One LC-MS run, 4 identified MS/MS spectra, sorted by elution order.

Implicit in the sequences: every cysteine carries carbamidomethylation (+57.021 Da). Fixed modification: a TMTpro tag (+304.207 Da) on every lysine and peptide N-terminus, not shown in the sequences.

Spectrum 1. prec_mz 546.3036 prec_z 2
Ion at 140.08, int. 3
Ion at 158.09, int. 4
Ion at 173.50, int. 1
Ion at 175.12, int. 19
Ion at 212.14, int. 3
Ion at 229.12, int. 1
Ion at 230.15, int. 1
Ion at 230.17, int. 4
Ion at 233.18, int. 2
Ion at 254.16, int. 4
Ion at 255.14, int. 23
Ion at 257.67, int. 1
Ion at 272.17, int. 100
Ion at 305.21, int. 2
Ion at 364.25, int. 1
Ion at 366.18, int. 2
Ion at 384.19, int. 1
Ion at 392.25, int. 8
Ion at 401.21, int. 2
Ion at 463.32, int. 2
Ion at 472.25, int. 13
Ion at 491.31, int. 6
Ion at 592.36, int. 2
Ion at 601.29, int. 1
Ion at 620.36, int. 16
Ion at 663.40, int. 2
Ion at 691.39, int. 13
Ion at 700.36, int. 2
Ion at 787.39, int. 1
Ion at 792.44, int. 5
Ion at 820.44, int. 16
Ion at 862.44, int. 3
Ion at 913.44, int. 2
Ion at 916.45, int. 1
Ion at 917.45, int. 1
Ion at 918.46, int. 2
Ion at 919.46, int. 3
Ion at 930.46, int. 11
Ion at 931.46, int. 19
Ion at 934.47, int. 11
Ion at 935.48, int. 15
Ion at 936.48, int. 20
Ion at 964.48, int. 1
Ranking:
* SVEAEPR - 0.99
Fragment matches:
y1-NH3: 158.09
y1: 175.12
int VE: 229.12
y2-H2O: 254.16
y2-NH3: 255.14
y2: 272.17
whole tag: 305.21
a1: 364.25
y3-NH3: 384.19
b1: 392.25
y3: 401.21
a2: 463.32
y4: 472.25
b2: 491.31
a3: 592.36
y5: 601.29
b3: 620.36
a4: 663.40
b4: 691.39
y6: 700.36
a5: 792.44
b5: 820.44

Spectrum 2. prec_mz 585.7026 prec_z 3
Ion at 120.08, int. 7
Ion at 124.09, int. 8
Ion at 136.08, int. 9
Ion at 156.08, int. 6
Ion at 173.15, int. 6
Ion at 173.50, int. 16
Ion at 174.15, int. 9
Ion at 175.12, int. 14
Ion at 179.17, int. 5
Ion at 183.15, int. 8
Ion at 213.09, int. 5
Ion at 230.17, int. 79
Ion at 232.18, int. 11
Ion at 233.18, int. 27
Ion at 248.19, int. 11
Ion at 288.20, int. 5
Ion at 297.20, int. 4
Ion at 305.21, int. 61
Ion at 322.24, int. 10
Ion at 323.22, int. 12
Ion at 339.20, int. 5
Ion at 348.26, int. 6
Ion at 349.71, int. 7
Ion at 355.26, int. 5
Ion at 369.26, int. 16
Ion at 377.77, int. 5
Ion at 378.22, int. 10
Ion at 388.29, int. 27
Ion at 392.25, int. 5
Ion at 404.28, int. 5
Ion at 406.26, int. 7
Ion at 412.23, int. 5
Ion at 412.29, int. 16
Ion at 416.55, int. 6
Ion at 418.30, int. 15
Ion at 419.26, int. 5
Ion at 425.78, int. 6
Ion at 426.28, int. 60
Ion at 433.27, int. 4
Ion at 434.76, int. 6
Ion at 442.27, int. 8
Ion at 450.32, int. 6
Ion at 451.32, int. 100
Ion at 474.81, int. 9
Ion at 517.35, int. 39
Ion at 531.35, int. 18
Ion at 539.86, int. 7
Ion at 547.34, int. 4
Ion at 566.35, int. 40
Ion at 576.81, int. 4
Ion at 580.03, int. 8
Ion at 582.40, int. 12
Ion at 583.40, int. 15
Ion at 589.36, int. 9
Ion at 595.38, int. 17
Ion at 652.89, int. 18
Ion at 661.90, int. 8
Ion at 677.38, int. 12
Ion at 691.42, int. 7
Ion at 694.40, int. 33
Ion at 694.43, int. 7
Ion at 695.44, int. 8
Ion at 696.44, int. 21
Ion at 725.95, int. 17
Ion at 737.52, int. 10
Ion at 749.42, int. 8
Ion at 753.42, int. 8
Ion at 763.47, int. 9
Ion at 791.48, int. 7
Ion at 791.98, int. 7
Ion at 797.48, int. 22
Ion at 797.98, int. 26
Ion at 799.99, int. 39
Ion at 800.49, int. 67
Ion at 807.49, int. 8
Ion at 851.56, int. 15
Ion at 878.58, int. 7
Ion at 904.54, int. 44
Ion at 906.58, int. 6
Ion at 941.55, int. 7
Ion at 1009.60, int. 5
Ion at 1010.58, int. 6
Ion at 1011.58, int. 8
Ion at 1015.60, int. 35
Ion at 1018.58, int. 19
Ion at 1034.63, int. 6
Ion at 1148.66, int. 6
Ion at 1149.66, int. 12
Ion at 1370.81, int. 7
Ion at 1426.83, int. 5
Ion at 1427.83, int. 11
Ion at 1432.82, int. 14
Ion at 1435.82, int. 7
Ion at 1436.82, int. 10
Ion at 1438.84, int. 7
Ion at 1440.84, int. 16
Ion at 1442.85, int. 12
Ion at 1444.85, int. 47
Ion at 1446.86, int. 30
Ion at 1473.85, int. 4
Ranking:
* KNPLQDK - 0.99
Fragment matches:
whole tag: 305.21
int PLQ: 339.20
b1++: 369.26
b2++: 426.28
y1: 451.32
b3++: 474.81
b4++: 531.35
y2: 566.35
parent-NH3+++: 580.03
b5++: 595.38
b6++: 652.89
y3-NH3: 677.38
y3: 694.40
b1: 737.52
y4: 807.49
b2: 851.56
y5: 904.54
y6: 1018.58

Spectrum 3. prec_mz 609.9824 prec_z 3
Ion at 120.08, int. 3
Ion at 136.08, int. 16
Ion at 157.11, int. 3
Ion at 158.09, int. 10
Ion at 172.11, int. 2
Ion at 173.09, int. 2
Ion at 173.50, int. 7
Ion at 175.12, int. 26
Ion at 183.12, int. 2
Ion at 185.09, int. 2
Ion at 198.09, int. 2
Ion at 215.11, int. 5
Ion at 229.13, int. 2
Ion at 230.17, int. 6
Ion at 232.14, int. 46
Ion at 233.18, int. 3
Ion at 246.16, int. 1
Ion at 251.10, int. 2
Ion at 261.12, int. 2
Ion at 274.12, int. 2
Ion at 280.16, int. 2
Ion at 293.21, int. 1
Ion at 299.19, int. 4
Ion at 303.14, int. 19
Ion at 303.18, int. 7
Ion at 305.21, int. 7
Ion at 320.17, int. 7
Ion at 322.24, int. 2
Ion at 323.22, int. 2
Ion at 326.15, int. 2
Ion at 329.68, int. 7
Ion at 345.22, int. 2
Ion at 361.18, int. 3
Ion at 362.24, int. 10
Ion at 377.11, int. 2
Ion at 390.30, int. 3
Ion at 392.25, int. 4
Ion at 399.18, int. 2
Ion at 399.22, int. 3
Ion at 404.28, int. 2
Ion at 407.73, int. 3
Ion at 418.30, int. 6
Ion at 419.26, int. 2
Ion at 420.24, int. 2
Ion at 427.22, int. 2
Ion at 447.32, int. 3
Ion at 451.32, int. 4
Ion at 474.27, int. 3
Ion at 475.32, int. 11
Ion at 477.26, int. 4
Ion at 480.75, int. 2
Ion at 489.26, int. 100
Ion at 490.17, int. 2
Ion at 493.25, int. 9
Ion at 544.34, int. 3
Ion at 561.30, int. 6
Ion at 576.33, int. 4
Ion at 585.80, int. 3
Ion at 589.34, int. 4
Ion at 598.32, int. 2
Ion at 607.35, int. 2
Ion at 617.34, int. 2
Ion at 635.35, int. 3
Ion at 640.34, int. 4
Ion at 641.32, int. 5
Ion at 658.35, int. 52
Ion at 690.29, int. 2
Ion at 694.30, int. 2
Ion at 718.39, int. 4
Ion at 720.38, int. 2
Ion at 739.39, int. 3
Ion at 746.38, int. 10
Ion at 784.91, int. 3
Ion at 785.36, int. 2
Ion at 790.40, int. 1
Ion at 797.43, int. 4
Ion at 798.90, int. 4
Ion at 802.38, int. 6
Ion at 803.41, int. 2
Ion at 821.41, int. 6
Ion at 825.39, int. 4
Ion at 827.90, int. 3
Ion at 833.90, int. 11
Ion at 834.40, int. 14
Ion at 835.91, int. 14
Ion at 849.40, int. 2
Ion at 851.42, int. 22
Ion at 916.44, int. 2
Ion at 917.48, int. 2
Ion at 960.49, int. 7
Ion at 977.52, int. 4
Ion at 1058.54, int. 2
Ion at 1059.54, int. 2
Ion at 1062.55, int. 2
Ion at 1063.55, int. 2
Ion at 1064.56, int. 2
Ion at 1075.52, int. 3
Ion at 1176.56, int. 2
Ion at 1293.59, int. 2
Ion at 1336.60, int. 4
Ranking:
* GLCTDYRPSLEGR - 0.99
Fragment matches:
imm. Y: 136.08
y1-H2O: 157.11
y1-NH3: 158.09
y1: 175.12
int PS: 185.09
y2-NH3: 215.11
y2: 232.14
int LC: 274.12
whole tag: 305.21
int YR: 320.17
y6++: 329.68
y3: 361.18
b1: 362.24
int CTD: 377.11
y7-NH3++: 399.22
y7++: 407.73
int PSLE: 427.22
a2: 447.32
y4: 474.27
b2: 475.32
y8-NH3++: 480.75
y8++: 489.26
y5: 561.30
b7++: 585.80
a3: 607.35
b3-H2O: 617.34
b3: 635.35
y6-H2O: 640.34
y6-NH3: 641.32
y6: 658.35
b4-H2O: 718.39
y7-NH3: 797.43
b11++: 798.90
b5: 851.42
y8-NH3: 960.49
y8: 977.52
y9-NH3: 1075.52
y10-NH3: 1176.56
y11-NH3: 1336.60

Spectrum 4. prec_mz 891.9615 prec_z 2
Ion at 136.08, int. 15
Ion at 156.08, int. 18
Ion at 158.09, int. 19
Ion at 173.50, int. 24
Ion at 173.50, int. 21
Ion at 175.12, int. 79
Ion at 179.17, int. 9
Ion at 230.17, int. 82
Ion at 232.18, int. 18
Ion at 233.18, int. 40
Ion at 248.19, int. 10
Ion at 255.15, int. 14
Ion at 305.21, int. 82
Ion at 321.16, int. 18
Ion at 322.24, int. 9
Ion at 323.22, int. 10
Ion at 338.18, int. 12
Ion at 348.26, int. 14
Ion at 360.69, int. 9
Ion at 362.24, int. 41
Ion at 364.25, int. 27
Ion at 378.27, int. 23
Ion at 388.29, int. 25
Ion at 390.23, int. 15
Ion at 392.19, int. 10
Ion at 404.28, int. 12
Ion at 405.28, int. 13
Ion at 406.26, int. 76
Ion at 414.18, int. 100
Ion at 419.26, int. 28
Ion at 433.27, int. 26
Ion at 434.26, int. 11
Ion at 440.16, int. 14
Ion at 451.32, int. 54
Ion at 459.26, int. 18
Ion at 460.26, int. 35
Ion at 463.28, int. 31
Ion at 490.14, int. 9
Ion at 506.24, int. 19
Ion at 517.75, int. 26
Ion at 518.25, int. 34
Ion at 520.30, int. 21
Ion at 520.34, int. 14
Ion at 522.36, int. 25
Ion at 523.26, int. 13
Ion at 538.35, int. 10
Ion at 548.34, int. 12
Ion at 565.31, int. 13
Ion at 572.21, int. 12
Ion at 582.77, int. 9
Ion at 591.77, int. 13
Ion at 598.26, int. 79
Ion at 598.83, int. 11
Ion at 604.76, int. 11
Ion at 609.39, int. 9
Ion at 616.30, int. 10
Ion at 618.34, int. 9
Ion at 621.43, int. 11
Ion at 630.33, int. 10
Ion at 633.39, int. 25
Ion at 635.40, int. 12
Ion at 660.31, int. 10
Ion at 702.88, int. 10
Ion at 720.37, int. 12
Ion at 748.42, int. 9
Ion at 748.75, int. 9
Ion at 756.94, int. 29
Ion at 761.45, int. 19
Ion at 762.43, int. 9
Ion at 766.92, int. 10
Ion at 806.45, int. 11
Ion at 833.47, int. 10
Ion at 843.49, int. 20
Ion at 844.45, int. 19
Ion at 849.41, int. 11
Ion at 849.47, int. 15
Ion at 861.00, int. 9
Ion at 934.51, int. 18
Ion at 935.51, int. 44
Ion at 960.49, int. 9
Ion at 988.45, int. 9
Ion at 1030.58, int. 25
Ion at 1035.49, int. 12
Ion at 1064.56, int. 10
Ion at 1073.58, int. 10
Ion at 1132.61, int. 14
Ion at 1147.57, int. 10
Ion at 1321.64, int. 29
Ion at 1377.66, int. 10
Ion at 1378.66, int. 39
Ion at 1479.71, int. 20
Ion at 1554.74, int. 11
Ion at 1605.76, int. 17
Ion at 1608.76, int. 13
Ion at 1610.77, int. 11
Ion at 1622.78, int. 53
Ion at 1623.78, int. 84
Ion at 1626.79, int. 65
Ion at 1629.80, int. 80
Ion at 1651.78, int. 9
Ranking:
* TGPCEQGLLNAYR - 0.99
Fragment matches:
imm. Y: 136.08
y1-NH3: 158.09
y1: 175.12
whole tag: 305.21
y2-NH3: 321.16
y2: 338.18
a1: 378.27
y3-NH3: 392.19
b1: 406.26
b2: 463.28
y4-NH3: 506.24
y4: 523.26
b4: 720.37
y7: 806.45
b5: 849.41
y8: 934.51
b8: 1147.57
y12: 1377.66

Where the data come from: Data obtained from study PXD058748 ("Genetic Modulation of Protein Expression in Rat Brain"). Source organism: Rattus norvegicus. Sample details: material: whole brain. The protease used was trypsin. Fragmentation: HCD; instrument: Orbitrap Fusion.